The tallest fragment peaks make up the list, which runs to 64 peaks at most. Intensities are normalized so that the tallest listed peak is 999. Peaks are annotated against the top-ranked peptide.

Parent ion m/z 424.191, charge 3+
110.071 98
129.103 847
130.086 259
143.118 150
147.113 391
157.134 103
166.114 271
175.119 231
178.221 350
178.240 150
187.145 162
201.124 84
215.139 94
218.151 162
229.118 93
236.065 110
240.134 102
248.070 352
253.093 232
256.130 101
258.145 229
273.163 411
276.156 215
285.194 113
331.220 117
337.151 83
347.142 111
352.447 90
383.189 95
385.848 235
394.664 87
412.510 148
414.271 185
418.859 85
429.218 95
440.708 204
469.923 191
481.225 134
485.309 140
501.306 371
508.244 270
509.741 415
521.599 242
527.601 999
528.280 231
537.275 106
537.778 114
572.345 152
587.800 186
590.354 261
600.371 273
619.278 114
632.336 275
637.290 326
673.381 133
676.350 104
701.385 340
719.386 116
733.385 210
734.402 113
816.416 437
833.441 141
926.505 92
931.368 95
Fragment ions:
175.119  y1 +R
331.220  y2 +R
166.114  y2++
273.163  y4++ +VD
481.225  y7++ +DWD
509.741  y8++ +G
385.848  y9+++ +H
253.093  b2 +DH
429.218  y3-NH3
110.071  imm(H)
Top candidate: DHGDWDVDRR (prob. 0.95)
PTMs: none | Share of listed intensity explained: 17% | Bond coverage: 6 of 9 | Source protein: Protein CREG1 (Creg1, O88668) | Position in protein: 36-45

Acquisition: Sample origin: Mus musculus. Sample conditions: strain: MIN6; material: small extracellular vesicles from beta cells. For digestion, trypsin was used. Precursors were fragmented using HCD; instrument: Orbitrap Fusion Lumos.